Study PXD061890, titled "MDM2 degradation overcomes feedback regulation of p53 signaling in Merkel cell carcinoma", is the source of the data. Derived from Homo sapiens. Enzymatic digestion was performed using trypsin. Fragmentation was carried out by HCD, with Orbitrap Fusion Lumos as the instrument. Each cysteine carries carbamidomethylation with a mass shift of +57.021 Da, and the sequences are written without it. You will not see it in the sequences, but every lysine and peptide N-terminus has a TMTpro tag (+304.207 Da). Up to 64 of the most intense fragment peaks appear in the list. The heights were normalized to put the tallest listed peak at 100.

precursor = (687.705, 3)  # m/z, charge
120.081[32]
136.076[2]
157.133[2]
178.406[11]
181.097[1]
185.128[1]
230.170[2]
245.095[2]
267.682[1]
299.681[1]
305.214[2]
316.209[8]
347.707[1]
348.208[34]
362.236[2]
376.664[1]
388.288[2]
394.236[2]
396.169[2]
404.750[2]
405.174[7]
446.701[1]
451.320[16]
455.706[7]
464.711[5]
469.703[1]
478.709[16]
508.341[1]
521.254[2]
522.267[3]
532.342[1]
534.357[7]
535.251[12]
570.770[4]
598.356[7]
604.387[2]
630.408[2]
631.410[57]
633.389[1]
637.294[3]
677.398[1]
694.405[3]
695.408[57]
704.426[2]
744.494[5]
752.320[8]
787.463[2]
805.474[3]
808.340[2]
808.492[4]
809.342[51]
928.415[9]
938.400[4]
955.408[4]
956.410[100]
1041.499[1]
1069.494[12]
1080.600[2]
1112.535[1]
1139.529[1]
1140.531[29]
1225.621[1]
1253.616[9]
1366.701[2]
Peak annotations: 451.320 is y1 +K, 598.356 is y2 +M(+15.99), 299.681 is y2²⁺, 695.408 is y3 +P, 348.208 is y3²⁺, 808.492 is y4 +L, 404.750 is y4²⁺, 362.236 is b1 +G, 522.267 is b2 +C, 637.294 is b3 +D, 752.320 is b4 +D, 809.342 is b5 +G, 956.410 is b6 +F, 1069.494 is b7 +I, 1140.531 is b8 +A, 1253.616 is b9 +L, 1366.701 is b10 +L, 534.357 is y2-CH4SO, 267.682 is y2-CH4SO²⁺, 631.410 is y3-CH4SO, 677.398 is y3-H2O, 316.209 is y3-CH4SO²⁺, 744.494 is y4-CH4SO, 938.400 is b6-H2O, 928.415 is a6, 1041.499 is a7, 1112.535 is a8, 1225.621 is a9, 157.133 is internal IA-CO, 185.128 is internal IA, 245.095 is internal PM(+15.99), 120.081 is Imm-F, 305.214 is intact tag
What it could be:
1. GCDDGFIALLPM(+15.99)K	99%
Elemental formula: C79[13C]14H151N17[15N]4O26S2
Calculated mass: 2060.0932 Da
Share of listed intensity explained: 82%
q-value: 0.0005
Species: Homo sapiens
Order taken from the database: none